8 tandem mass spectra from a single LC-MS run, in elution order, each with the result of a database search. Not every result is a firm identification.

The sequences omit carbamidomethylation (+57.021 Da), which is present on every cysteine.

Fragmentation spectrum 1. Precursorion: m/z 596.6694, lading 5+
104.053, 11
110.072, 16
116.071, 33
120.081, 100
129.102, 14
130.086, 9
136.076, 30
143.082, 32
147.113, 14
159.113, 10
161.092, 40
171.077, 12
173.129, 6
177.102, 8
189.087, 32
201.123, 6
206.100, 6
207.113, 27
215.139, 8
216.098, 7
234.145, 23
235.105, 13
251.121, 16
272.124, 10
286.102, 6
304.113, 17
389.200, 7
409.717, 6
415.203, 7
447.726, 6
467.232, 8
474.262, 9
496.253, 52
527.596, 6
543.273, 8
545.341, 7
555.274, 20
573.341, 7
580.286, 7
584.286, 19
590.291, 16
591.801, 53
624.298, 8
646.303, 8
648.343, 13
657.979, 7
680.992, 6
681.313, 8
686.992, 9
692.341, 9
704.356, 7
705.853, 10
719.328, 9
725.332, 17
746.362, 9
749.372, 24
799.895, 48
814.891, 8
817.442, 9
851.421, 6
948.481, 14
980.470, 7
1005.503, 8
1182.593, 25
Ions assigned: imm. M = 104.05, imm. H = 110.07, imm. F = 120.08, y1-H2O = 129.10, y1-NH3 = 130.09, y1 = 147.11, y3(2+) = 161.09, y2 = 234.15, a2 = 251.12, internal-DST-H2O = 286.10, internal-DST = 304.11, y7(2+) = 409.72, y8(2+) = 467.23, y16(3+) = 624.30, y11(2+) = 646.30, y17(3+) = 657.98, y18(3+) = 686.99, y19(3+) = 725.33, y13(2+) = 746.36, y14(2+) = 814.89
Interpretation: MFSFSGFDSTNQHTVQTEN[Deamidated]RFHGSSK as its M+2 isotope
Chance of being right: 55%
Runners-up: something unlisted (45%)

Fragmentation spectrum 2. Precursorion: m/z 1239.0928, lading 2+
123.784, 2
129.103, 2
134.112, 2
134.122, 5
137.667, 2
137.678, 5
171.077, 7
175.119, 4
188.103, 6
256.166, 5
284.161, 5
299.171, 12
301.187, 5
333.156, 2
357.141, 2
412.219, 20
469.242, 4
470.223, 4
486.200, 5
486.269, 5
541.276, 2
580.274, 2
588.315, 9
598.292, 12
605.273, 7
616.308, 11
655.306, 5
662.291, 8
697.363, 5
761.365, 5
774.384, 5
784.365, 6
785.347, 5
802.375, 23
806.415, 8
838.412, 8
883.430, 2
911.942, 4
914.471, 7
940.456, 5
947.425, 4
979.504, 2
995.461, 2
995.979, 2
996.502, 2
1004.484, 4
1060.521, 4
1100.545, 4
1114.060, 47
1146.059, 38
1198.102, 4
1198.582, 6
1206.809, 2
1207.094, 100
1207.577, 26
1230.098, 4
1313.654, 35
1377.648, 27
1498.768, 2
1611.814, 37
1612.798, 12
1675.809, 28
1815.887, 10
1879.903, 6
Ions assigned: internal-P[Oxidation]G = 171.08, y1 = 175.12, internal-P[Oxidation]GL = 284.16, internal-GLQ = 299.17, internal-QGF = 333.16, b4 = 357.14, internal-P[Oxidation]GLQ = 412.22, internal-P[Oxidation]GLQG = 469.24, b5 = 470.22, y5-CH4SO = 541.28, b6-H2O = 580.27, y6-CH4SO = 598.29, y5 = 605.27, internal-P[Oxidation]GLQGF = 616.31, b7 = 655.31, y6 = 662.29, y7-CH4SO = 697.36, y7 = 761.37, a8 = 774.38, b8-H2O = 784.37, b8-NH3 = 785.35, b8 = 802.38, y16-CH4SO(2+) = 806.42, y16(2+) = 838.41, y9-CH4SO = 883.43, y17(2+) = 911.94, y18(2+) = 940.46, y9 = 947.43, y19-NH3(2+) = 995.98, y19(2+) = 1004.48, y10 = 1060.52, b11 = 1100.55, y22-CH4SO(2+) = 1114.06, y22(2+) = 1146.06, parent-CH4SO(2+) = 1207.09, y11 = 1207.58, parent-H2O(2+) = 1230.10, y13-CH4SO = 1313.65, y13 = 1377.65, y15-CH4SO = 1498.77, y16-CH4SO = 1611.81, y16 = 1675.81, b18 = 1815.89, y18 = 1879.90
Interpretation: GEP[Oxidation]GLQGFP[Oxidation]GKP[Oxidation]GFLGEVGP[Oxidation]P[Oxidation]GM[Oxidation]R
Chance of being right: 75%
Runners-up: something unlisted (25%)

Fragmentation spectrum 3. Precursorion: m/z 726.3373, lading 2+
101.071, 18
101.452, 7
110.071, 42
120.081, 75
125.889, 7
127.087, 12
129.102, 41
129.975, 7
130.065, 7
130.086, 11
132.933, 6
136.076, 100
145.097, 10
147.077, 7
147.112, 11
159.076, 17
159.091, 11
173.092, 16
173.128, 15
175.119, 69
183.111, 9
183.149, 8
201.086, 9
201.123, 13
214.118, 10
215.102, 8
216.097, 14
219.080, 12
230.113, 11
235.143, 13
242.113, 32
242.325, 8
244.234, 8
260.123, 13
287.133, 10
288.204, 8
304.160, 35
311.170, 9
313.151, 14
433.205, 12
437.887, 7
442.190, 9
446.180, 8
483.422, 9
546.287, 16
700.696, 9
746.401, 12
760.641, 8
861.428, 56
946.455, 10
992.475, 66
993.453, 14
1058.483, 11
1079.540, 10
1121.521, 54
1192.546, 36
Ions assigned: internal-TA-CO = 145.10, b2 = 159.08, internal-TA = 173.09, internal-SI-CO = 173.13, y1 = 175.12, internal-SI-H2O = 183.11, internal-AE = 201.09, internal-SI = 201.12, internal-GTA = 230.11, b3-H2O = 242.11, b3 = 260.12, y2-NH3 = 287.13, y2 = 304.16, b4-H2O = 313.15, y3 = 433.21, b5-H2O = 442.19, y4 = 546.29, y6 = 746.40, y7 = 861.43, y8 = 992.48, y9 = 1121.52, y10 = 1192.55
Interpretation: TGTAEMS[Formyl]SILEER
Chance of being right: 90%
Mods: formylation on S7
Elemental formula: C58H98N16O25S
Share of listed intensity explained: 49%
Backbone bonds with an ion: 10 of 12
Organism: Homo sapiens

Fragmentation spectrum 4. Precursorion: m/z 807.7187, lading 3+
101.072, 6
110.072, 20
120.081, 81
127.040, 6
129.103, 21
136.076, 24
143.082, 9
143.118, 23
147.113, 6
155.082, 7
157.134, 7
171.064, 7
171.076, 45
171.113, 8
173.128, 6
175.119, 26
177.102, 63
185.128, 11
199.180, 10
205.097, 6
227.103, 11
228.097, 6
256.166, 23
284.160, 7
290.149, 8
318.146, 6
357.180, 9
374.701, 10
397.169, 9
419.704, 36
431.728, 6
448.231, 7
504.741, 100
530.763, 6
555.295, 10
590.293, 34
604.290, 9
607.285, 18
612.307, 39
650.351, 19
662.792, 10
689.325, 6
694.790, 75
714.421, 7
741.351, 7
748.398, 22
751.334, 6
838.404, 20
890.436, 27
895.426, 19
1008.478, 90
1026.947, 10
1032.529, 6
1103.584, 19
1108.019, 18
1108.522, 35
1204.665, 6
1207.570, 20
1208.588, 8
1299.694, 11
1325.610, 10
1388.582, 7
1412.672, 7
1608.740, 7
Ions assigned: imm. Q = 101.07, imm. H = 110.07, imm. Y = 136.08, a2 = 143.12, b2 = 171.11, y1 = 175.12, y2 = 290.15, y10(2+) = 604.29, b5 = 607.29, y13-NH3(2+) = 741.35, b18(2+) = 1008.48, y10 = 1207.57
Interpretation: GLYCLSLDHPGRSRSTSQDDR as its M+1 isotope
Chance of being right: 25%
Runners-up: something unlisted (75%)

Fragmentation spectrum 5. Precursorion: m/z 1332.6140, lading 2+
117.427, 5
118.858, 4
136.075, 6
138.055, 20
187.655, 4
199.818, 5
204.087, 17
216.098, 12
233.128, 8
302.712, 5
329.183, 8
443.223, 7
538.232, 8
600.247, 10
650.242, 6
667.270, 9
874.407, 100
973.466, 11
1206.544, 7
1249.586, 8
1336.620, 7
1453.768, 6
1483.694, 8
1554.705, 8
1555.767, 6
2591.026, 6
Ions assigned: imm. Y = 136.08, b2 = 216.10, b3 = 329.18, b4 = 443.22, internal-NPYY = 538.23, internal-PCDQV = 600.25, internal-PYYNE = 667.27, y7 = 874.41, y8 = 973.47, y10 = 1249.59, y11 = 1336.62, y12 = 1483.69, y13 = 1554.71
Interpretation: NTLNPYYNEAFSFEVPCDQVQK as its M+1 isotope
Chance of being right: 90%
Mods: only the fixed ones
Elemental formula: C119H171N29O39S
Share of listed intensity explained: 67%
Backbone bonds with an ion: 9 of 21
Organism: Homo sapiens

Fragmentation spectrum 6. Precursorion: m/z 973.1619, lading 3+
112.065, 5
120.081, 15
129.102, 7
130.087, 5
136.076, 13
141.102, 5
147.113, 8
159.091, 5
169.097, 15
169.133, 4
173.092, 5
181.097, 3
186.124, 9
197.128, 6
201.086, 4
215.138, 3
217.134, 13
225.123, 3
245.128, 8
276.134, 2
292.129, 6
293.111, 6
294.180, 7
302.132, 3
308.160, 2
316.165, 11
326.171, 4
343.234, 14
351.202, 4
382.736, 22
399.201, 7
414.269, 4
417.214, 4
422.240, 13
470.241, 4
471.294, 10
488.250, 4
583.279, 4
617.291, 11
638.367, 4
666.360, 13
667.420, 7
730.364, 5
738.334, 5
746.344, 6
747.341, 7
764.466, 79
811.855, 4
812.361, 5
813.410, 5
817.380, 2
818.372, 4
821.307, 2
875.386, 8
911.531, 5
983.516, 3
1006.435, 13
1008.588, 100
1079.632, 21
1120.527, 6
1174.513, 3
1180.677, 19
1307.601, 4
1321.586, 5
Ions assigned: imm. F = 120.08, y1-H2O = 129.10, y1-NH3 = 130.09, imm. Y = 136.08, y1 = 147.11, b2-NH3 = 169.10, internal-PV-CO = 169.13, internal-TA = 173.09, b2 = 186.12, internal-PV = 197.13, internal-AE = 201.09, internal-LT = 215.14, internal-PF-CO = 217.13, internal-PF = 245.13, internal-YE = 293.11, internal-PPV = 294.18, internal-TAE = 302.13, internal-PAF = 316.17, y3 = 343.23, internal-PPVG = 351.20, y8(2+) = 382.74, y4 = 414.27, internal-PAFT = 417.21, internal-PPVGA = 422.24, y5 = 471.29, internal-PAFTA = 488.25, b7 = 583.28, internal-PAFTAE = 617.29, y13-H2O(2+) = 638.37, y7 = 667.42, b15-H2O(2+) = 738.33, b8 = 746.34, b15(2+) = 747.34, y8 = 764.47, b16(2+) = 811.86, b16(2+) 13C = 812.36, b9 = 875.39, y9 = 911.53, b10 = 1006.44, y10 = 1008.59, y11 = 1079.63, b12 = 1174.51, y12 = 1180.68, b13 = 1321.59
Interpretation: GKN[Deamidated]GGPAYEMPAFTAELTAPFPPVGAPVK as its M+2 isotope
Chance of being right: 90%
Mods: deamidation on N3
Elemental formula: C135H203N31O39S
Share of listed intensity explained: 85%
Backbone bonds with an ion: 19 of 28
Organism: Homo sapiens

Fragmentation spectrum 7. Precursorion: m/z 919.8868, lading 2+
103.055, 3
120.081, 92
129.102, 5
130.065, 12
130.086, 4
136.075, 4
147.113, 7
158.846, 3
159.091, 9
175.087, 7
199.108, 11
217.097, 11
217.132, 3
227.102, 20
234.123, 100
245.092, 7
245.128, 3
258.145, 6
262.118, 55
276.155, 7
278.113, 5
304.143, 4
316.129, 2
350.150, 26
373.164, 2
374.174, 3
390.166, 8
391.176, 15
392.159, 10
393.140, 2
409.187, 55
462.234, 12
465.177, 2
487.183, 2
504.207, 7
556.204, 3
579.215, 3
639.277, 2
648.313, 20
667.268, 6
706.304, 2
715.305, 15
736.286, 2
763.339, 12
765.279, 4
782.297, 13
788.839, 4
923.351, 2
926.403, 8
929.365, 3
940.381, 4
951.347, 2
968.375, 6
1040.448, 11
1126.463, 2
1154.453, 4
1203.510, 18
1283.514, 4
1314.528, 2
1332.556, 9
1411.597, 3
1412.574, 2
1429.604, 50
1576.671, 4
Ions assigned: none
Interpretation: none found

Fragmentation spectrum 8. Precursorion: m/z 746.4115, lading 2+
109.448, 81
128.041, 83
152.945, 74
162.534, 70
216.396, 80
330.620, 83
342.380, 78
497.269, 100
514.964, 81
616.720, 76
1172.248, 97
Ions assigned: none
Interpretation: no confident match

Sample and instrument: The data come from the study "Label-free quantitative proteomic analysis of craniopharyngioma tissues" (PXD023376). This sample is of Homo sapiens origin. Conditions of this sample: material: tumor tissue; clinical group: adamantinomatous craniopharyngioma. The proteins underwent trypsin digestion. The measurements used Q Exactive Plus as the mass spectrometer and HCD for fragmentation.